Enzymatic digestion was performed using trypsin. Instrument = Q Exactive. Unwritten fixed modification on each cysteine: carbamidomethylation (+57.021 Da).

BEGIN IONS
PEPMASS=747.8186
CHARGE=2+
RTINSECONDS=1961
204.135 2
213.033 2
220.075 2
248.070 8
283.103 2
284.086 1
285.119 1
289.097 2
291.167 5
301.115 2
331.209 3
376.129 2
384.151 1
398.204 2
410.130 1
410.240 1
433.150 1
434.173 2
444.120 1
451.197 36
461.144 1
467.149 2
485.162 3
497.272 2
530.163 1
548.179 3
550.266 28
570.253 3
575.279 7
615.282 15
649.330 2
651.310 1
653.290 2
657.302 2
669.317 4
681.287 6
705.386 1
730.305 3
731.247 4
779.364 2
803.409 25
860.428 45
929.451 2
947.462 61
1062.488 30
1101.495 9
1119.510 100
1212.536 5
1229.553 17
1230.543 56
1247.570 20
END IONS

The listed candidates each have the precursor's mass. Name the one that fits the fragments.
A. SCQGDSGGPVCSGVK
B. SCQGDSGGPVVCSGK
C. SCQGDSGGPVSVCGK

B - SCQGDSGGPVVCSGK.

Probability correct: 0.99
Peaks accounted for:
1119.510  y(12)
947.462  y(10)
1230.543  y(13)-17
860.428  y(9)
451.197  y(4)
1062.488  y(11)
550.266  y(5)
803.409  y(8)
1247.570  y(13)
1229.553  y(13)-18
615.282  y(13)-18(2+)
1101.495  y(12)-18
248.070  b(2)
291.167  y(3)
731.247  b(8)-18
548.179  b(5)
301.115  internal-QGD
649.330  y(6)
929.451  y(10)-18
289.097  internal-CQ
434.173  y(4)-17
204.135  y(2)
376.129  b(3)
220.075  a(2)
433.150  b(4)
461.144  internal-CQGD
530.163  b(5)-18